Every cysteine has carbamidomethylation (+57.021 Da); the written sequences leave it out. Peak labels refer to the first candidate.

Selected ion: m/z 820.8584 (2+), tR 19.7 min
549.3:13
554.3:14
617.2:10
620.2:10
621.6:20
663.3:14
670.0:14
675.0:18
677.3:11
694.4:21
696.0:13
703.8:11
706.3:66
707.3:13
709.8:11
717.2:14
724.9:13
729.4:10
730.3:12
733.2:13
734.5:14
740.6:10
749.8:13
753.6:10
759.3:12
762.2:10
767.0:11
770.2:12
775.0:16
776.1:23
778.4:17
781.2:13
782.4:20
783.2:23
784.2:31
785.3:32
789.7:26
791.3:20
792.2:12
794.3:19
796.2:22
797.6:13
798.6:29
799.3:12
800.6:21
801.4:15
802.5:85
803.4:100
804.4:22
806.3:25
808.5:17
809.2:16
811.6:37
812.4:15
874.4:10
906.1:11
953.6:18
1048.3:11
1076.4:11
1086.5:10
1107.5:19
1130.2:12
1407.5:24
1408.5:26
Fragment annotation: 694.4 y6; 1107.5 y9 +CPR; 554.3 y9²⁺; 791.3 b7; 1076.4 b9 +RE; 1407.5 b12 +TMV; 677.3 y6-NH3 or y11²⁺; 811.6 p-H2O²⁺; 792.2 b7 iso1; 1408.5 b12 iso1
Interpretation: GTEMDCPRETMVSK, 0.99
Formula: C64H109N19O25S3 | Calculated mass: 1639.7004 Da | Precursor error: +1.1 ppm | Intensity explained: 16% | Cleavages seen: 5 of 13 | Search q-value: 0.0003 | Protein match: Receptor-interacting serine/threonine-protein kinase 3 (Ripk3, Q9QZL0) | Measured neutral mass: 1639.702 Da | Order not fixed by the main ion series: G1-D5, C6-P7, T10-V12, S13-K14

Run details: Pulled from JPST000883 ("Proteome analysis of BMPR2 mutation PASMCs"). Organism: Mus musculus. Recorded for this sample: material: pulmonary artery smooth muscle cells; treatment: hypoxia. Proteolysis: trypsin. Instrument | Orbitrap Fusion ETD. Fragment tolerance: 0.5 m/z.